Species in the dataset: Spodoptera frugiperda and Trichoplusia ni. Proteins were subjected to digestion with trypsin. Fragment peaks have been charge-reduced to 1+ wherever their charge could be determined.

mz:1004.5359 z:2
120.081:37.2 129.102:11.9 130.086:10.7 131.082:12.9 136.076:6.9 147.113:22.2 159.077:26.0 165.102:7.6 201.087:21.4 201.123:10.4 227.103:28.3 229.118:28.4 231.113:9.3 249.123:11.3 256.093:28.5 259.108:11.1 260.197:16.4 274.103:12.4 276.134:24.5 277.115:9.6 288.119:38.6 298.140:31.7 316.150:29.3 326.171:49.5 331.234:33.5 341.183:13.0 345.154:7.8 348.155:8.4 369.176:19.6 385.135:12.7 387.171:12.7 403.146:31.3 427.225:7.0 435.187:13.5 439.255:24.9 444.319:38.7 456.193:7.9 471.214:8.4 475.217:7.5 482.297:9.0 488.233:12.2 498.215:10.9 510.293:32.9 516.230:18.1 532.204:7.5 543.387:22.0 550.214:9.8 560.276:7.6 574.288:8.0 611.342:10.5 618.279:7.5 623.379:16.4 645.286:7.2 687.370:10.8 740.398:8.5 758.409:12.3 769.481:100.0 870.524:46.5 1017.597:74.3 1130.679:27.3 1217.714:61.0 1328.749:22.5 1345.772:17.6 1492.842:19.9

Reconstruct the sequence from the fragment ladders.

A precursor at m/z 1004.5359 with charge 2+ means a neutral mass of 2007.057 Da.

Here is the y series, read from the C-terminus and starting from water plus a proton (19.018):
y1 147.113: +128.095 = K
y2 260.197: +113.084 = L/I
y3 331.234: +71.037 = A
y4 444.319: +113.085 = L/I
y5 543.387: +99.068 = V
y7 769.481: +226.094 = a gap consistent with E + P
y8 870.524: +101.043 = T
y9 1017.597: +147.073 = F
y10 1130.679: +113.082 = L/I
y11 1217.714: +87.035 = S
y12 1345.772: +128.058 = Q
y13 1492.842: +147.070 = F
Intact peptide (MH+) less the final y ion: 515.22 = residues left unassigned

Start at 1.007 (a proton) and follow the b series from the N-terminus:
b2 229.118: +228.111 = a gap consistent with D + L/I, or E + V, or M + P
b3 316.150: +87.032 = S
b5 516.230: +200.080 = a gap consistent with A + E

So far the sequence reads [gap 228.111]S[gap 200.080]FQSLFT[gap 226.094]VLALK, with masses in place of the unread parts. L = Leu or Ile.

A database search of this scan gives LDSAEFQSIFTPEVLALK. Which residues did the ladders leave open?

The gap of 228.111 is LD, calculated 228.111.
The gap of 200.080 is AE, calculated 200.080.
The gap of 226.094 is PE, calculated 226.095.
Total: 2007.056 Da calculated, 2007.057 Da from the precursor.

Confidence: 99%
Peaks accounted for:
mz,ion
147.113,y1+
260.197,y2+
331.234,y3+
444.319,y4+
543.387,y5+
769.481,y7+
870.524,y8+
1017.597,y9+
1130.679,y10+
1217.714,y11+
1345.772,y12+
1492.842,y13+
229.118,b2+
316.150,b3+
516.230,b5+
129.102,y1-H2O+
130.086,y1-NH3+
1328.749,y12-NH3+
298.140,b3-H2O+
369.176,b4-H2O+
498.215,b5-H2O+
645.286,b6-H2O+
201.123,a2+
488.233,a5+
131.082,SA-CO internal
159.077,SA internal
201.087,AE internal
227.103,PE internal
231.113,FT-H2O internal
249.123,FT internal
256.093,DSA-H2O internal
274.103,DSA internal
276.134,FQ internal
288.119,SAE internal
326.171,PEV internal
348.155,AEF internal
403.146,DSAE internal
435.187,SAEF internal
439.255,PEVL internal
475.217,FTPE internal
510.293,PEVLA internal
623.379,PEVLAL internal
120.081,immonium F